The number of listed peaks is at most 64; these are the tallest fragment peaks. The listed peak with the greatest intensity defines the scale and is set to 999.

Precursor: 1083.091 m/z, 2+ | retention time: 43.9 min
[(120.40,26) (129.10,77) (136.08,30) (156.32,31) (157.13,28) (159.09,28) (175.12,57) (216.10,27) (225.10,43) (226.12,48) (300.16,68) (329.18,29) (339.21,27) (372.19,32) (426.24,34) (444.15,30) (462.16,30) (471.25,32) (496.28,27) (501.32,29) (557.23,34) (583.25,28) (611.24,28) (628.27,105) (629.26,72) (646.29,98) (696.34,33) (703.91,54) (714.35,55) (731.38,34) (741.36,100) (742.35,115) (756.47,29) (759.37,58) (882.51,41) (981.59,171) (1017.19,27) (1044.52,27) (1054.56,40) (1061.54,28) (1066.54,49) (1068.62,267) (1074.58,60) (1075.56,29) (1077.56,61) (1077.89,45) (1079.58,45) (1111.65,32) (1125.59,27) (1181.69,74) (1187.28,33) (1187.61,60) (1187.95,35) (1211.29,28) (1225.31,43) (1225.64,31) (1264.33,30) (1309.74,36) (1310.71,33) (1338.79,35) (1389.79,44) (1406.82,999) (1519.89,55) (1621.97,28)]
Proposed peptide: LADMNTLPQISPQAALNLVR
Estimated probability: 99%
Could also be: none
Formula: C94H161N27O29S; Calculated mass: 2164.1674 Da; Share of listed intensity explained: 66%; Bond coverage: 9 of 19; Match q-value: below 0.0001; From protein: Serine/threonine protein kinase (Amuc_0196, B2UM91); Order not fixed by the main ion series: L1-D3, M4-T6, P8-Q9, P12-Q13, A14-L16, N17-V19
Peak assignments:
y1: 175.12
y4: 501.32
y7: 756.47
y9: 981.59
y10: 1068.62
y11: 1181.69
y13: 1406.82
y13++: 703.91
y14: 1519.89
b3: 300.16
b6: 646.29
b7: 759.37
y13-NH3: 1389.79
b6-H2O: 628.27
b6-NH3: 629.26
b7-H2O: 741.36
b7-NH3: 742.35
a2: 157.13
a7: 731.38
precursor-NH3++: 1074.58
internal-NT: 216.10
internal-PQ: 226.12
internal-NTL: 329.18
internal-NTLP: 426.24
internal-DMNT: 462.16

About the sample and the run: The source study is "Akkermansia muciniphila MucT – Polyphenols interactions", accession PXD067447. The sample analysed here came from Akkermansia muciniphila ATCC BAA-835. Recorded for this sample: strain: MucT (ATCC BAA-835); material: cells; medium: basal medium; treatment: vehicle control; time: 21 h. Digested with trypsin. The instrument in this experiment was Orbitrap Exploris 480; ions were fragmented by HCD.